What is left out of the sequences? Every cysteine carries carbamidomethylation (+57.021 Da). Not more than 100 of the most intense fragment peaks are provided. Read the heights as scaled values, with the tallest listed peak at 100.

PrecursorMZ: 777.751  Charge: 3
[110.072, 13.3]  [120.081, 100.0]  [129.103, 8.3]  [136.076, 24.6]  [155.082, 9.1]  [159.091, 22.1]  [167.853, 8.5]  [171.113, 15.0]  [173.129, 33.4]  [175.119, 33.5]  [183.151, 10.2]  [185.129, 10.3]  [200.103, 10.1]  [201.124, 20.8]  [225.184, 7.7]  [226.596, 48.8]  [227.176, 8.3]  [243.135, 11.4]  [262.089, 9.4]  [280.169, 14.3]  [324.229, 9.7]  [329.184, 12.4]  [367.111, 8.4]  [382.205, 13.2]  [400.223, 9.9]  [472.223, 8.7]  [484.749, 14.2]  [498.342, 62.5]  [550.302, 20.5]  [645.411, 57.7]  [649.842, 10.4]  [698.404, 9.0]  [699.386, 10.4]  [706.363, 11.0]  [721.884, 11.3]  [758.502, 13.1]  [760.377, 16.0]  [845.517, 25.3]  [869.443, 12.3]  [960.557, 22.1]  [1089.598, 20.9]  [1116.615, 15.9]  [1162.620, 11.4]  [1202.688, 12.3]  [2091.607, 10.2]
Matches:
1) SIQALEGVAMELEDSLFPLLR, very strong, 99%
Mods: none | Molecular formula: C104H171N25O33S | Backbone bonds with an ion: 11 of 20 | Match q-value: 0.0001 | Precursor neutral mass: 2330.231 Da
Fragment ions:
175.119	y1+
498.342	y4+
645.411	y5+
758.502	y6+
845.517	y7+
960.557	y8+
1089.598	y9+
1202.688	y10+
201.124	b2+
329.184	b3+
400.223	b4+
382.205	b4-H2O+
173.129	a2+
171.113	internal VA
185.129	internal AL
200.103	internal QA
227.176	internal LL
243.135	internal LE
324.229	internal PLL
120.081	imm(F)

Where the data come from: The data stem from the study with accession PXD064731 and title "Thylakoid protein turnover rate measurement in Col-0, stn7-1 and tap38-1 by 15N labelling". The sample derives from Arabidopsis thaliana. The study asks how state transitions affect thylakoid protein turnover in Arabidopsis. In vivo 15N labelling was used to measure turnover rates in wild type Col-0 and in stn7-1 and tap38-1 knockout mutants, which are locked in State I and State II respectively. Only two wild-type runs, at labelling time points T0 and T1, are present here. The sample: strain: Col-0; genotype: wild type; treatment: 15N metabolic labelling. Proteolysis: trypsin. Fragment spectra were generated by HCD and measured on Orbitrap Exploris 240.